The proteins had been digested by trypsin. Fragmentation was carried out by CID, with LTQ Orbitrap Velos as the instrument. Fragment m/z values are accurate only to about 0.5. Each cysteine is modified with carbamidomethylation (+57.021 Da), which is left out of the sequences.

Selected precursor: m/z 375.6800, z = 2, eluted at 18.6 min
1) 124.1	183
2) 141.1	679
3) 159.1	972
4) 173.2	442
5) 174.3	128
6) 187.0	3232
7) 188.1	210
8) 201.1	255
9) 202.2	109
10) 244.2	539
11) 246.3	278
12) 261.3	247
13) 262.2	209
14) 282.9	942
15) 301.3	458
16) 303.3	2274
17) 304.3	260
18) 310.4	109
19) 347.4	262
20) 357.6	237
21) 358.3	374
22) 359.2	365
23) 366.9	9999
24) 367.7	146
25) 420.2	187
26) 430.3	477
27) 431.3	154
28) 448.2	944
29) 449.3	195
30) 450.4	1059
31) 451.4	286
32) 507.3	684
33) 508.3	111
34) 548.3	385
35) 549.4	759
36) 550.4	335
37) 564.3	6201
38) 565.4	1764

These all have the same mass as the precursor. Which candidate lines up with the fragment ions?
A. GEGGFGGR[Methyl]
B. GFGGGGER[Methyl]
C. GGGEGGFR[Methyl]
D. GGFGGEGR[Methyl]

A fits best. Matched fragment ions of the b and y series: 11 for A, 2 for B, 4 for C and 3 for D.

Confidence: 0.99
Assigned peaks:
159.1	a2
187.0	b2
244.2	b3
246.3	y2
282.9	y6^2+
301.3	b4
303.3	y3
347.4	y7^2+
366.9	parent-H2O^2+
430.3	b5-H2O
431.3	b5-H2O iso1
448.2	b5
449.3	b5 iso1
450.4	y4
451.4	y4 iso1
507.3	y5
508.3	y5 iso1
564.3	y6
565.4	y6 iso1